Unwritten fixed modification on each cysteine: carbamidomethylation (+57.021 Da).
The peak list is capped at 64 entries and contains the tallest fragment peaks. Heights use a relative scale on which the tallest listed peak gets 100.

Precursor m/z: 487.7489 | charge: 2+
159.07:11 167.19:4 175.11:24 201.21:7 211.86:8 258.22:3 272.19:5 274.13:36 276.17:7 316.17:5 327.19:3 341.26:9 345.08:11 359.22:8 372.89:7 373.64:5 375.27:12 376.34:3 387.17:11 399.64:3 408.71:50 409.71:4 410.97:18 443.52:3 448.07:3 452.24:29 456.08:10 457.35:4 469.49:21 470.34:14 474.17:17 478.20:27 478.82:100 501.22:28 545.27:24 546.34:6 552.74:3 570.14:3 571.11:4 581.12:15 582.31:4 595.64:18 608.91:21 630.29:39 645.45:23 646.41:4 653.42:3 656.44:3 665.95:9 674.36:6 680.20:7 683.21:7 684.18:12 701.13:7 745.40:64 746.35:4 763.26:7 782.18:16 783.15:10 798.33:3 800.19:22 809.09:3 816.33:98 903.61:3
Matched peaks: y1 +R = 175.11, y2 +V = 274.13, y3 +L = 387.17, y4 +N = 501.22, y5 +E = 630.29, y6 +D = 745.40, y7 +A = 816.33, y7++ = 408.71, y8++ +S = 452.24, b2 +AS = 159.07, b4 +AD = 345.08, b5 +E = 474.17, b7 +NL = 701.13, b8 +V = 800.19, y7-H2O = 798.33, b4-H2O = 327.19, b5-H2O = 456.08, b6-H2O = 570.14, b6-NH3 = 571.11, b7-H2O = 683.21, b7-NH3 = 684.18, precursor-H2O++ = 478.82, y6 iso1 = 746.35
Proposed peptide: ASADENLVR 99%
Modifications: none; Calculated mass: 973.4829 Da; Explained intensity: 62%; Backbone bonds with an ion: 8 of 8; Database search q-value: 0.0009; Observed mass: 973.483 Da

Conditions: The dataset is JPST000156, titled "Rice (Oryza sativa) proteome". The sample material stems from Oryza sativa. Sample details: material: undifferentiated cultured cells; extract: tryptic digest; fraction: SCX fraction 2. For digestion, trypsin was used. Instrument used: LTQ Orbitrap. The fragment scans are low resolution (about ±0.5 m/z).